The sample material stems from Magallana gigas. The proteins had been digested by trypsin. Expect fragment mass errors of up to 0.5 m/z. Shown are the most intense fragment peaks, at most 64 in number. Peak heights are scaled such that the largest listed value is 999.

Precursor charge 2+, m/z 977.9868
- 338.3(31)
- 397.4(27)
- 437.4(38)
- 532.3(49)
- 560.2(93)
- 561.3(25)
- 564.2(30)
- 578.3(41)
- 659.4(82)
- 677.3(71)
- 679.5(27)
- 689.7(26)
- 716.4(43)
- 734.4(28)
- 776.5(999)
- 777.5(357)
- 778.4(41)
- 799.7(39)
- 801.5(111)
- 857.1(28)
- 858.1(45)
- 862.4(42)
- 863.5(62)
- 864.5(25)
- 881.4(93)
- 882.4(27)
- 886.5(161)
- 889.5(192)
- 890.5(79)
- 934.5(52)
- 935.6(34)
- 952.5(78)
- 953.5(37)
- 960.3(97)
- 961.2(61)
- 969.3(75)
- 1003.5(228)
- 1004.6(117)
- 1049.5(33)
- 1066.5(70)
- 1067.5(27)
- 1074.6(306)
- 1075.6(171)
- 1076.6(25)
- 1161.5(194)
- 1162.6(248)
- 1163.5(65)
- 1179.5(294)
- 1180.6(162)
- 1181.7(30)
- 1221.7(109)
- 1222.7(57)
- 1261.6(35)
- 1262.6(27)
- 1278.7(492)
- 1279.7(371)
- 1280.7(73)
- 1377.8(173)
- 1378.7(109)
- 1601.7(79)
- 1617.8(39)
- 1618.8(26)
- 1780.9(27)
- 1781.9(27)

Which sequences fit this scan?
ELDGYVGFANLPNQVYR
Reliability: 0.99

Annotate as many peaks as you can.
y2 at 338.3, y3 at 437.4, b5-H2O at 560.2, b5 at 578.3, b6-H2O at 659.4, b6 at 677.3, y5 at 679.5, b7-H2O at 716.4, b7 at 734.4, y6 at 776.5, y6 M+1 at 777.5, y14^2 at 799.7, y15^2 at 857.1, b8-H2O at 863.5, b8-H2O M+1 at 864.5, b8 at 881.4, b8 M+1 at 882.4, y7 at 889.5, y7 M+1 at 890.5, b9-H2O at 934.5, b9-H2O M+1 at 935.6, b9 at 952.5, b9 M+1 at 953.5, y8 at 1003.5, y8 M+1 at 1004.6, b10-NH3 at 1049.5, b10 at 1066.5, b10 M+1 at 1067.5, y9 at 1074.6, y9 M+1 at 1075.6, b11-H2O at 1161.5, b11-NH3 at 1162.6, b11-NH3 M+1 at 1163.5, b11 at 1179.5, b11 M+1 at 1180.6, y10 at 1221.7, y10 M+1 at 1222.7, y11-NH3 at 1261.6, y11-NH3 M+1 at 1262.6, y11 at 1278.7, y11 M+1 at 1279.7, y12 at 1377.8, y12 M+1 at 1378.7, b15 at 1617.8, b15 M+1 at 1618.8, b16 at 1780.9, b16 M+1 at 1781.9

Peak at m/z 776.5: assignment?
The annotation at m/z 776.5 is y6, which stands for the last 6 residues (PNQVYR), charge 1+.